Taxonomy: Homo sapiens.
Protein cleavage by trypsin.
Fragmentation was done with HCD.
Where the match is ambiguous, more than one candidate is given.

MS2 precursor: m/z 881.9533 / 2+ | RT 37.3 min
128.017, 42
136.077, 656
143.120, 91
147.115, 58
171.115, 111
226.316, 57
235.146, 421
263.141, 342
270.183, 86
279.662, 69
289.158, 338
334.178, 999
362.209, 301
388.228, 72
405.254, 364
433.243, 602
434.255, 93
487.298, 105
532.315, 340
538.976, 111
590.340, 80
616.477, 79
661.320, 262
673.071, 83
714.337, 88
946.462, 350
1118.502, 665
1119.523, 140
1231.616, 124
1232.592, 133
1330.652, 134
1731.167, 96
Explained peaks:
- 147.115: y1 +K
- 661.320: y6
- 946.462: y9 +GVE
- 1118.502: y11 +GD
- 1330.652: y13 +VI
- 171.115: b2 +AV
- 334.178: b3 +Y
- 433.243: b4 +V
- 532.315: b5 +V
- 1231.616: b12
- 143.120: a2
- 405.254: a4
- 235.146: internal VY-CO
- 263.141: internal VY
- 270.183: internal VIG
- 362.209: internal VYV
- 136.077: immonium Y
Top hit: AVYVVIGDGVEEEQGAK
How sure: near certain, 99%
Competing matches: nothing close
PTMs: none
Precursor mass error: +7.7 ppm
Share of listed intensity explained: 79%
Protein: Protein phosphatase EYA2 (EYA2, O00167)
Species: Homo sapiens
Order not shown by the fragments: A1-V2, G7-D8, G9-E11, E13-A16